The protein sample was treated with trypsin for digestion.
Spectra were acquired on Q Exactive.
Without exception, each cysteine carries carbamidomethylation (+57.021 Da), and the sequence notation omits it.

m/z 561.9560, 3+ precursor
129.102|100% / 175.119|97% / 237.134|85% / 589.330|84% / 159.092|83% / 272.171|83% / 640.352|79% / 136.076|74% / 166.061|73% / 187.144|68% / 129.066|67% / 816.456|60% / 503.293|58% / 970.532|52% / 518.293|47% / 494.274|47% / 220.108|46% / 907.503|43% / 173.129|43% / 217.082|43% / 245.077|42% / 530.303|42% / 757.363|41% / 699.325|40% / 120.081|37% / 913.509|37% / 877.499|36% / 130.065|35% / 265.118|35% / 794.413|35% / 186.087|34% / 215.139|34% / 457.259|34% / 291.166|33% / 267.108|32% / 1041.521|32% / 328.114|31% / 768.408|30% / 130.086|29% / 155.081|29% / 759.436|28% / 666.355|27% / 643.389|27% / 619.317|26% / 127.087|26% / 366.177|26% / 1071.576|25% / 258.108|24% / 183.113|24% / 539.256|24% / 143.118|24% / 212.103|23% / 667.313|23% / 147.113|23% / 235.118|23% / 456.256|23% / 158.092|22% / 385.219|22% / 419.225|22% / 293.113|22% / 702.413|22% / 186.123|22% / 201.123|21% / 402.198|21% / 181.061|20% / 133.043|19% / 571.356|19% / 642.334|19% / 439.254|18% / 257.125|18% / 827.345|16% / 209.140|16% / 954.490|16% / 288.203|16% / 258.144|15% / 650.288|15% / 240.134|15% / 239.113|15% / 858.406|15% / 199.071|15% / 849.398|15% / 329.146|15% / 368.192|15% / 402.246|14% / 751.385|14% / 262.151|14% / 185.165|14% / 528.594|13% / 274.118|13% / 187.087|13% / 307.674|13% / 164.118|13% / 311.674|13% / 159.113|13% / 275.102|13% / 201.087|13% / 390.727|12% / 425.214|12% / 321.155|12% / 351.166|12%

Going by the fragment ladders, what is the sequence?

The uncharged mass of the precursor at m/z 561.9560 (3+) is 1682.846 Da.

y fragments, read from the C-terminus, starting with one water and one proton (19.018):
y1 147.113: +128.095 = K
y3 291.166: +144.053 = a mass that would fit G + S
y4 419.225: +128.059 = Q
y5 518.293: +99.068 = V
y6 589.330: +71.037 = A
y7 702.413: +113.083 = L/I
y8 759.436: +57.023 = G
y9 816.456: +57.020 = G
y10 913.509: +97.053 = P
y11 970.532: +57.023 = G
y12 1071.576: +101.044 = T
Between the last y ion and the whole peptide (MH+): 612.28 = an open gap

From a start of one proton (1.007), the b ions read from the N-terminal end:
b 129.066: +128.059 = a mass that would fit Q, or A + G
b 258.108: +129.042 = E
b 329.146: +71.038 = A

Joining the ladders at b 329.146 and y 1071.576: 284.14 = a mass that would fit F + H

Together the steps give [128.059 Da]EA[284.14 Da]TGPGGLAVQ[144.053 Da]K, with each open stretch written as its mass. I and L are not distinguished.

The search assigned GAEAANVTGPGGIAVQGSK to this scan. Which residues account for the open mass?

128.059 = GA (calculated 128.059)
284.14 = ANV (calculated 284.148)
144.053 = GS (calculated 144.053)
Its calculated mass is 1682.859 Da, and the precursor gives 1682.846.

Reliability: probable, 90%
Annotated peaks: [(129.066, "b2"), (129.102, "y1-H2O"), (130.086, "y1-NH3"), (147.113, "y1"), (258.108, "b3"), (291.166, "y3"), (329.146, "b4"), (402.198, "y4-NH3"), (419.225, "y4"), (457.259, "y10(2+)"), (518.293, "y5"), (589.330, "y6"), (702.413, "y7"), (759.436, "y8"), (816.456, "y9"), (913.509, "y10"), (970.532, "y11"), (1071.576, "y12")]